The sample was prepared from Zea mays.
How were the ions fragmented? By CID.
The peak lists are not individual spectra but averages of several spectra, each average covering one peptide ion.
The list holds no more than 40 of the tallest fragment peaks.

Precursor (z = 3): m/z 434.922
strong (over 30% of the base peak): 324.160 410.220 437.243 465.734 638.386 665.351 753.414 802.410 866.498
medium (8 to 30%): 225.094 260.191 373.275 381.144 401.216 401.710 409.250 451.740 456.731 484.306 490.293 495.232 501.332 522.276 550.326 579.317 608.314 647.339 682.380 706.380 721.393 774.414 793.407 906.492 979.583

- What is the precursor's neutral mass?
  (m/z − 1.00728) × 3 = 1301.744 Da.

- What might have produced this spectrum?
  HSVILDHQLLK
Certainty: 0.99
Runners-up: none close

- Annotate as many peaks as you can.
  {"b2": 225.09, "y2": 260.19, "b3": 324.16, "y3": 373.28, "DHQ internal": 381.14, "b7++": 401.71, "a4": 409.25, "b4": 437.24, "b8-H2O++": 456.73, "b8++": 465.73, "y4-NH3": 484.31, "y8++": 490.29, "y4": 501.33, "b9++": 522.28, "b5": 550.33, "y5": 638.39, "b6-H2O": 647.34, "b6": 665.35, "y6": 753.41, "a7": 774.41, "b7": 802.41, "y7": 866.50, "y8": 979.58}

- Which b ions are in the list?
  b2, b3, b4, b5, b6, b7, b8 and b9.

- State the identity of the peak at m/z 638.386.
  m/z 638.386 is labelled y5, which refers to the last 5 residues (HQLLK), charge 1+.

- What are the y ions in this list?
  y2, y3, y4, y5, y6, y7 and y8.